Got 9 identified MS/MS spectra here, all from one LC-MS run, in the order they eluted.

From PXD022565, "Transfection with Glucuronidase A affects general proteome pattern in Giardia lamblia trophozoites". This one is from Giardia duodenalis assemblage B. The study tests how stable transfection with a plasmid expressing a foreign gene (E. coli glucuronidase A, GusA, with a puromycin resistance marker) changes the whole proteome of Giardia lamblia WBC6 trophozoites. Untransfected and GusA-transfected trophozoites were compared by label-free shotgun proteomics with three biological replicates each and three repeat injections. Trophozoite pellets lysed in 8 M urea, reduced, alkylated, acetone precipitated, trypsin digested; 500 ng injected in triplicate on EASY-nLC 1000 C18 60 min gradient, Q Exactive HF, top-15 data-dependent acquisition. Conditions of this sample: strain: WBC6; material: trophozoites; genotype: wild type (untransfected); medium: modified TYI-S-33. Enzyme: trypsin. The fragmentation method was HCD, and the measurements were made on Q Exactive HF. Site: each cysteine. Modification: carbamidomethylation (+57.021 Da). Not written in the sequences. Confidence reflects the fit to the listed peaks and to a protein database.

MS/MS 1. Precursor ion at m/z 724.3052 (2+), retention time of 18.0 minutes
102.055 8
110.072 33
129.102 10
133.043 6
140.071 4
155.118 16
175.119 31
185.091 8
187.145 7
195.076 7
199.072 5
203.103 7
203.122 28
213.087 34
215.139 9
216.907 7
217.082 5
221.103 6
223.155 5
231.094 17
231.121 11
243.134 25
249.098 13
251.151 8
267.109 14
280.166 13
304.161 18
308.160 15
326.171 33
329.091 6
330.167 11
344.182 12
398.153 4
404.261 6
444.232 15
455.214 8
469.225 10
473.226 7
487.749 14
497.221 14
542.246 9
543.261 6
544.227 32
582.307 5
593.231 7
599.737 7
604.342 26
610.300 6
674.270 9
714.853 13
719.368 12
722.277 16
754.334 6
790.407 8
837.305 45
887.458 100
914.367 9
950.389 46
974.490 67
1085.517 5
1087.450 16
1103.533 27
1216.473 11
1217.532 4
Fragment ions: y1 = 175.119, y2 = 304.161, y4 = 593.231, y5 = 722.277, y6 = 837.305, y7 = 950.389, y8 = 1087.450, y8^2 = 544.227, y10^2 = 674.270, b4 = 497.221, b5 = 610.300, y9-18^2 = 599.737, a2 = 203.122, a4 = 469.225, a5 = 582.307, imm. E = 102.055, imm. H = 110.072, imm. C(cam) = 133.043
Candidate sequences:
1) VMEHLDECEER at M+1 (confidence 0.99)

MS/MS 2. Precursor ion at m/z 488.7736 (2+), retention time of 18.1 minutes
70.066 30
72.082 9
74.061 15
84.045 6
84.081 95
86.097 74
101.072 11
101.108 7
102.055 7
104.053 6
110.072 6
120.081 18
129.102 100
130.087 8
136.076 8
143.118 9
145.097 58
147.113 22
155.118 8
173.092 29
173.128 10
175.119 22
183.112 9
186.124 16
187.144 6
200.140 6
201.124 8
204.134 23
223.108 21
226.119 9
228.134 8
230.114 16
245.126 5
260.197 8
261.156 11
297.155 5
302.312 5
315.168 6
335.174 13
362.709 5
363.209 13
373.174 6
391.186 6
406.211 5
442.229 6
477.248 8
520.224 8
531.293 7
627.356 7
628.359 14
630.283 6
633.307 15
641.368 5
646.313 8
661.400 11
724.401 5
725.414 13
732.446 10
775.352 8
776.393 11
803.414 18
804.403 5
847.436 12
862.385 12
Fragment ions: y1 = 147.113, y2 = 204.134, y3 = 335.174, y4 = 406.211, y5 = 477.248, y8 = 776.393, y9 = 847.436, b2 = 200.140, b3 = 315.168, b7 = 641.368, y1-18 = 129.102, y1-17 = 130.087, y2-18 = 186.124, b2-17 = 183.112, b3-18 = 297.155, a1 = 101.108, imm. K-17 = 84.081, imm. L/I = 86.097, imm. M = 104.053
Candidate sequences:
1) KADALAAMGK at M+1 (confidence 0.90)

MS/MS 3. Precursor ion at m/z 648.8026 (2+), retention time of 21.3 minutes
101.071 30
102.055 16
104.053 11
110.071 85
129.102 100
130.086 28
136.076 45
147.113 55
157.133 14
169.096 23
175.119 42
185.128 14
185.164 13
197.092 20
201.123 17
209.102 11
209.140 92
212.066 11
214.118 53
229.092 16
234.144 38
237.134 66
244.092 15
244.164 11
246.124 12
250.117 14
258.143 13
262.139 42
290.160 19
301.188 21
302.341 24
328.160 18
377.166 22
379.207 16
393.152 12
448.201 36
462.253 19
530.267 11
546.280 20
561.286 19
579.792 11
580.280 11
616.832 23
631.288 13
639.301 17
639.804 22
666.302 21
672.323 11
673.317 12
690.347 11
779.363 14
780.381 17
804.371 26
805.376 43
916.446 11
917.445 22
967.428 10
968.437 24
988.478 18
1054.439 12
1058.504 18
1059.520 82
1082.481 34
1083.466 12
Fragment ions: y1 = 147.113, y2 = 262.139, y3 = 377.166, y4 = 448.201, y5 = 561.286, y7 = 804.371, y8 = 967.428, b2 = 214.118, b3 = 328.160, y1-18 = 129.102, y1-17 = 130.086, y6-17 = 672.323, b2-17 = 197.092, imm. Q = 101.071, imm. Y = 136.076, y7 13C = 805.376, y8 13C = 968.437
Candidate sequences:
1) VNNYDQLADDK at M+2 (confidence 0.99)

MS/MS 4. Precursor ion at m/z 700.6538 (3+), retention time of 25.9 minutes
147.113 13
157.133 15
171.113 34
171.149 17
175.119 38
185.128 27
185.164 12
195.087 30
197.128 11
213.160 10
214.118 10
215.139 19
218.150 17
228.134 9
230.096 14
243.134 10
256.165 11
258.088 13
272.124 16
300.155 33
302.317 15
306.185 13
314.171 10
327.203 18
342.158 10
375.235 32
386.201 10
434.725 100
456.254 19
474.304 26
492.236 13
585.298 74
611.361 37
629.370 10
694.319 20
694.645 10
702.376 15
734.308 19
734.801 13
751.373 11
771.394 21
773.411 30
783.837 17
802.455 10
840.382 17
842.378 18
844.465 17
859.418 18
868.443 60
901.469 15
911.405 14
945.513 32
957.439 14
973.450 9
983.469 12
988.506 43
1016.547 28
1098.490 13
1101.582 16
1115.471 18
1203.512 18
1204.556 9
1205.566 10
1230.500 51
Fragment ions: y1 = 175.119, y3 = 375.235, y4 = 474.304, y5 = 611.361, y5^2 = 306.185, y6 = 771.394, y6^2 = 386.201, y7 = 868.443, y7^2 = 434.725, y8 = 983.469, y8^2 = 492.236, y9 = 1098.490, b4 = 456.254, b5 = 585.298, b7 = 842.378, b10 = 1115.471, b11 = 1230.500, b8-18 = 911.405, p-17^3 = 694.319, int(GL) = 171.113, int(LE-28) = 215.139, int(PC-28) = 230.096, int(LE) = 243.134, int(PC) = 258.088, int(GLE) = 300.155
Candidate sequences:
1) RGLEEPCSADDPCHVSLR at M+2 (confidence 0.99)

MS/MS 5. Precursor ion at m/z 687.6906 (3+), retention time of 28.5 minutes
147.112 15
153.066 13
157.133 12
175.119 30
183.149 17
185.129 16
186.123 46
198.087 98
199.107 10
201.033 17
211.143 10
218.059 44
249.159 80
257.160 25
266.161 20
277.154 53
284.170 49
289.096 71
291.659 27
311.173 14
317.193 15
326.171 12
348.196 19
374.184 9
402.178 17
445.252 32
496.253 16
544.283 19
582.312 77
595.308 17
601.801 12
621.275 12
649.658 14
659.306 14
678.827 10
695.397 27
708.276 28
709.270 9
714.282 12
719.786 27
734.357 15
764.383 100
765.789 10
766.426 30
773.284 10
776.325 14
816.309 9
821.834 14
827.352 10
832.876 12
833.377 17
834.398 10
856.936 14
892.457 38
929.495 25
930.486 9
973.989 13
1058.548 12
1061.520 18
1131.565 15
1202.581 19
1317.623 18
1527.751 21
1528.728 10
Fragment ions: y1 = 175.119, y3 = 317.193, y4 = 445.252, y5 = 582.312, y5^2 = 291.659, y6 = 695.397, y7 = 766.426, y8 = 929.495, y9 = 1058.548, y11 = 1202.581, y11^2 = 601.801, y12 = 1317.623, y12^2 = 659.306, y14 = 1527.751, y14^2 = 764.383, y16^2 = 856.936, y17^2 = 892.457, y17^3 = 595.308, y18^2 = 973.989, y18^3 = 649.658, b2 = 277.154, b3 = 348.196, b11 = 1131.565, a2 = 249.159, int(AI-28) = 157.133, int(PL-28) = 183.149, int(AI) = 185.129, int(GK) = 186.123, int(PL) = 211.143, int(AGK) = 257.160, int(PLD) = 326.171
Candidate sequences:
1) IYAGKPLDGSEYAIHQAAR at M+1 (confidence 0.99)

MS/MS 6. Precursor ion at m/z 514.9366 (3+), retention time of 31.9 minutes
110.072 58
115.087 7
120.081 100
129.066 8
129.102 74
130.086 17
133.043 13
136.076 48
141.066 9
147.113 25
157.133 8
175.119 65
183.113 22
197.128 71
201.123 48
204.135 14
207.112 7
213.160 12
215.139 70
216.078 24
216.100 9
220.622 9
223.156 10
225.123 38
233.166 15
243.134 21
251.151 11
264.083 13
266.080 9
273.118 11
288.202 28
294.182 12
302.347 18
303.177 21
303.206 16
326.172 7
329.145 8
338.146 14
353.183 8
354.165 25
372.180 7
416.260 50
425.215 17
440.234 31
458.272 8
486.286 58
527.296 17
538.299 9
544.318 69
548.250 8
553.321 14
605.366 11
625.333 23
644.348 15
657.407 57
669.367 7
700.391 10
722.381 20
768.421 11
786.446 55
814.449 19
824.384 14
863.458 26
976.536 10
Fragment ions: y1 = 175.119, y3 = 303.177, y4 = 440.234, y4^2 = 220.622, y5 = 553.321, y6 = 700.391, y7 = 863.458, y8 = 976.536, b5-18 = 548.250, a2 = 201.123, int(AEH) = 338.146, imm. H = 110.072, imm. F = 120.081, imm. Y = 136.076
Candidate sequences:
1) EVAEHLYFLHGAR at M+1 (confidence 0.99)

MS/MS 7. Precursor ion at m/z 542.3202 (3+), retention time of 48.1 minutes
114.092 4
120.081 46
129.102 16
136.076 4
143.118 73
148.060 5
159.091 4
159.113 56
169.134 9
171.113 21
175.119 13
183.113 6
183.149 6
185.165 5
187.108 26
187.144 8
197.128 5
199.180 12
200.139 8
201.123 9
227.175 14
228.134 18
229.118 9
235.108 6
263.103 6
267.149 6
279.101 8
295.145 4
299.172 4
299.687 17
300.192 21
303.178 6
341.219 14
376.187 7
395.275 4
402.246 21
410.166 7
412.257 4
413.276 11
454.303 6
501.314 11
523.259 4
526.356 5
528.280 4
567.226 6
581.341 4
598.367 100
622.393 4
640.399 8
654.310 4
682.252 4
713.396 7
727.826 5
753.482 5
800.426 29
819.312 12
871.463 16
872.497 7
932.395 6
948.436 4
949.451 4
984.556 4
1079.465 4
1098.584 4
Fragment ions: y1 = 175.119, y2 = 303.178, y3 = 402.246, y4 = 501.314, y5 = 598.367, y5^2 = 299.687, y6 = 713.396, y7 = 800.426, y8 = 871.463, y9 = 984.556, y10 = 1098.584, b2 = 187.108, b3 = 300.192, b4 = 413.276, b5 = 526.356, b6 = 640.399, b7 = 753.482, y5-17 = 581.341, b6-18 = 622.393, a2 = 159.113, int(PV-28) = 169.134, int(PV) = 197.128, int(IL-28) = 199.180, int(LN-28) = 200.139, int(IL) = 227.175, int(LN) = 228.134, int(NLA) = 299.172, int(LLN) = 341.219, int(LNLA) = 412.257, int(ILLN) = 454.303
Candidate sequences:
1) SVILLNLASDPVVQR at M+1 (confidence 0.99)

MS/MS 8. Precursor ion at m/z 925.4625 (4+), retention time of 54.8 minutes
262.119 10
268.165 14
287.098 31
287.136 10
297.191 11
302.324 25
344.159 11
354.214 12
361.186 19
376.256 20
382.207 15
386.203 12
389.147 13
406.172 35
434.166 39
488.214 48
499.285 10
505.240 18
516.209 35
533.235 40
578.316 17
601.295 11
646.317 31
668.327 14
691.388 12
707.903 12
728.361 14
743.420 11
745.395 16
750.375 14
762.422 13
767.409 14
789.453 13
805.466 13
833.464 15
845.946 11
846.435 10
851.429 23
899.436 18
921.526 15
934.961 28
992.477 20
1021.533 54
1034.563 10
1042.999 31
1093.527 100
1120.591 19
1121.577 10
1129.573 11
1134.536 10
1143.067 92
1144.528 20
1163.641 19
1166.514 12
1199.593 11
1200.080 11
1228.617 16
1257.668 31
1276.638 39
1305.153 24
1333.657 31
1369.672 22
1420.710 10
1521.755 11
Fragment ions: y3 = 376.256, y5 = 578.316, y6 = 691.388, y7 = 762.422, y8 = 833.464, y10 = 1021.533, y11 = 1120.591, y12 = 1257.668, y13 = 1420.710, y14 = 1521.755, y16^2 = 899.436, y17^2 = 934.961, y18^2 = 992.477, y19^2 = 1042.999, y20^2 = 1093.527, y21^2 = 1143.067, y22^2 = 1199.593, y24^2 = 1276.638, y24^3 = 851.429, y25^2 = 1305.153, y26^2 = 1333.657, b3 = 287.098, b4 = 434.166, b5 = 533.235, b6 = 646.317, b7 = 745.395, b8 = 846.435, y21-17^2 = 1134.536, b5-17 = 516.209, b7-17 = 728.361, a4 = 406.172, a5 = 505.240, int(NF) = 262.119, int(PGI) = 268.165, int(TNA) = 287.136, int(NFV) = 361.186, int(VTNA) = 386.203
Candidate sequences:
1) GDNFVIVTNAGGPGIVTTDAFETYHVGMAALSDKTK at M+2 (confidence 0.95)

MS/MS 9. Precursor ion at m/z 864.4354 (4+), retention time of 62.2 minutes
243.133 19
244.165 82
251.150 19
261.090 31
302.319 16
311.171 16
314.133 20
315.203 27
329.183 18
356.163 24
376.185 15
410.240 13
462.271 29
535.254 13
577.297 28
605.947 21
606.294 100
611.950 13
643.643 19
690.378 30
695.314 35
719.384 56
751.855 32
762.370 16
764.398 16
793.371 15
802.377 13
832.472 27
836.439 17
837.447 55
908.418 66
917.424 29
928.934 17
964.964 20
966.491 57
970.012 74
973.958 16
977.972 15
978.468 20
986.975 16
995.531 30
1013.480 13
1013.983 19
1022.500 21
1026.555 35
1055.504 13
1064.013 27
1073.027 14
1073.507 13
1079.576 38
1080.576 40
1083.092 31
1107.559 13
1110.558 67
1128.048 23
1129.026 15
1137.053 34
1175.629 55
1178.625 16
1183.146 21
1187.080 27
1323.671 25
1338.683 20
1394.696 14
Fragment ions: y5 = 606.294, y6 = 719.384, y7 = 832.472, y8 = 995.531, y9 = 1110.558, y11 = 1323.671, y12 = 1394.696, b2 = 251.150, b6 = 762.370, b12^2 = 695.314, b13^2 = 751.855, b14^2 = 802.377, b14^3 = 535.254, b16^2 = 917.424, b16^3 = 611.950, b17^2 = 973.958, b14-18^2 = 793.371, b16-18^2 = 908.418, b17-18^2 = 964.964, int(PES) = 314.133
Candidate sequences:
1) HISWTHPESGEQITETILANVDYILPNGYR at M+1 (confidence 0.90)